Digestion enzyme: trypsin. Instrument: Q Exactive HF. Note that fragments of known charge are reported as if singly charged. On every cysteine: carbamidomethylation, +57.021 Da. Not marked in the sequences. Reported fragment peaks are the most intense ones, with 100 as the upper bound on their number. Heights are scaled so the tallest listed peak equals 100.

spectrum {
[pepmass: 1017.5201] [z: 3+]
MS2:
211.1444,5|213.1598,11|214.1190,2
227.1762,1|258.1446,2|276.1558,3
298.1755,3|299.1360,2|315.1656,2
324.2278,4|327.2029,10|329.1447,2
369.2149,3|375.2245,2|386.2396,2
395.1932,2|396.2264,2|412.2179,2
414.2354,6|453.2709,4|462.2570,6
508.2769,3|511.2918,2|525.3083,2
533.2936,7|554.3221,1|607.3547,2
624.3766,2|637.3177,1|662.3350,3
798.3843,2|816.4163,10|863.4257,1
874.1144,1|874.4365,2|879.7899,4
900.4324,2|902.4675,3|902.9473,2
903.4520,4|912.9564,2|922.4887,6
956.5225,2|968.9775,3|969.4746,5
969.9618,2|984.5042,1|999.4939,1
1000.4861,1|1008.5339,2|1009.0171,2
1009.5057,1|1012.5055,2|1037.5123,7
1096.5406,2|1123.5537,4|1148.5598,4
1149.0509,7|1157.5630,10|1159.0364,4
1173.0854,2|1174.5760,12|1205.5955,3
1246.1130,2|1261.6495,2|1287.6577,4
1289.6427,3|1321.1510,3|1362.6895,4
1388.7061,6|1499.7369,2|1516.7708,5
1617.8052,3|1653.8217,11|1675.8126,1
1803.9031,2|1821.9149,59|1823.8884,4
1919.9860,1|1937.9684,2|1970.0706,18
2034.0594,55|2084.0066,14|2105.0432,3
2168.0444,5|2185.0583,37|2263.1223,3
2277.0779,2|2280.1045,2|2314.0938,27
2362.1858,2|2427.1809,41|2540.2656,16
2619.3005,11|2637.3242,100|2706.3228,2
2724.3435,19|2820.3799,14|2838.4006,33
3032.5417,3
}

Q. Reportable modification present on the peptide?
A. No reportable modification.

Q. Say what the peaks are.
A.
276.1558: y2 +EK
375.2245: y3 +V
462.2570: y4 +S
533.2936: y5 +A
662.3350: y6 +E
922.4887: y8 +LF
1037.5123: y9 +D
1174.5760: y10 +H
1287.6577: y11 +L
1388.7061: y12 +T
1516.7708: y13 +Q
1653.8217: y14 +H
1821.9149: y16 +PA
968.9775: y17++ +D
2084.0066: y18 +F
2185.0583: y19 +T
2314.0938: y20 +E
1157.5630: y20++
2427.1809: y21 +L
2540.2656: y22 +L
2637.3242: y23 +P
2724.3435: y24 +S
1362.6895: y24++
2838.4006: y25 +N
213.1598: b2 +LV
327.2029: b3 +N
414.2354: b4 +S
511.2918: b5 +P
624.3766: b6 +L
258.1446: y2-H2O
1499.7369: y13-NH3
1803.9031: y16-H2O
902.9473: y16-NH3++
2168.0444: y19-NH3
1148.5598: y20-H2O++
1149.0509: y20-NH3++
2619.3005: y23-H2O
2706.3228: y24-H2O
2820.3799: y25-H2O
396.2264: b4-H2O
386.2396: a4
211.1444: PL internal
214.1190: VN internal
227.1762: LL internal
298.1755: SPL internal
299.1360: NSP internal
324.2278: PLL internal
412.2179: NSPL internal
453.2709: PLLE internal
554.3221: PLLET internal
969.4746: y17++ iso1

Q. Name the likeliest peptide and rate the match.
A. LVNSPLLETFDPAHQTLHDLFEASVEK
Confidence in the match: 99%

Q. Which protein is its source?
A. AMP-dependent synthetase/ligase domain-containing protein (SMACR_02381, A0A8S8ZQL4), residues 45 to 71.

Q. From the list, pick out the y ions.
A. y2, y3, y4, y5, y6, y8, y9, y10, y11, y12, y13, y14, y16, y17, y18, y19, y20, y21, y22, y23, y24 and y25.

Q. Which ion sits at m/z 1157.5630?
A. m/z 1157.5630 is labelled y20++, which refers to the last 20 residues (ETFDPAHQTLHDLFEASVEK), charge 2+.

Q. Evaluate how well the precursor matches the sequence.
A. Calculated m/z 1017.5205 implies an error of -0.4 ppm.